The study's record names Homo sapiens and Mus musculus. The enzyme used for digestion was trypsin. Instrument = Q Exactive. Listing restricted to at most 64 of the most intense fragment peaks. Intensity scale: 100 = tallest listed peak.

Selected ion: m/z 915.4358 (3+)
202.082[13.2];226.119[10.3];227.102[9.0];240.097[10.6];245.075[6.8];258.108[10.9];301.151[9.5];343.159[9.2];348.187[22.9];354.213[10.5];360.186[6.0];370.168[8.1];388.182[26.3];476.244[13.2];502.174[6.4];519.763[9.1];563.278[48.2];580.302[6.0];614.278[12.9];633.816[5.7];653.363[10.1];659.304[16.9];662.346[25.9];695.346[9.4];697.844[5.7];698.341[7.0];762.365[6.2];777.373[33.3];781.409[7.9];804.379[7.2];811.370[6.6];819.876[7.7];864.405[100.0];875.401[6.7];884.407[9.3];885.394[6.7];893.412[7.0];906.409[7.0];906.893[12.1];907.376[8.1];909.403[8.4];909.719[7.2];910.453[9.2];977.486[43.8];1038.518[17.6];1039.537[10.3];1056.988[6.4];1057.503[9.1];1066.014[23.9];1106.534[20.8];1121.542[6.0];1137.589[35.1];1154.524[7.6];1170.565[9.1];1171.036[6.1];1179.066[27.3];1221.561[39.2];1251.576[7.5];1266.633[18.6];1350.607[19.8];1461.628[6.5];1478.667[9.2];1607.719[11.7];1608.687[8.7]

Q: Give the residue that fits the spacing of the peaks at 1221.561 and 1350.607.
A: Gap 129.046: glutamate (E), residue mass 129.043.

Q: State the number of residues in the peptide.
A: 26 residues long.

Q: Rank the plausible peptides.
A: VSNSPEPQKAVEQEDELSDVSQGGSK [99%]

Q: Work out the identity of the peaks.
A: 202.082: internal SN, 226.119: internal PQ, 227.102: internal PE, 240.097: internal EQ-H2O, 245.075: internal ED, 258.108: internal EQ, 301.151: b(3), 348.187: y(4), 354.213: internal PQK, 360.186: a(4), 370.168: b(4)-H2O, 388.182: b(4), 476.244: y(5), 502.174: internal EQED, 519.763: b(10)^2, 563.278: y(6), 614.278: b(6), 633.816: b(12)^2, 653.363: internal PQKAVE, 662.346: y(7), 697.844: b(13)^2, 698.341: b(13)^2+i, 762.365: b(14)^2, 777.373: y(8), 811.370: b(15)-NH3^2, 819.876: b(15)^2, 864.405: y(9), 875.401: b(16)-H2O^2, 884.407: b(16)^2, 977.486: y(10), 1038.518: b(10), 1056.988: y(20)-H2O^2, 1057.503: y(20)-NH3^2, 1066.014: y(20)^2, 1106.534: y(11), 1121.542: y(21)-H2O^2, 1137.589: b(11), 1179.066: y(22)^2, 1221.561: y(12), 1266.633: b(12), 1350.607: y(13), 1461.628: y(14)-NH3, 1478.667: y(14), 1607.719: y(15)

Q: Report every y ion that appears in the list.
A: y4, y5, y6, y7, y8, y9, y10, y11, y12, y13, y14, y15, y20 and y22.

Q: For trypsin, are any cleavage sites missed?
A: The missed-cleavage count is 1, with no cut after K9.

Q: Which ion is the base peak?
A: m/z 864.405: y(9), the last 9 residues (SDVSQGGSK), charge 1+.

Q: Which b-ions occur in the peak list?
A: b3, b4, b6, b10, b11, b12, b13, b14, b15 and b16.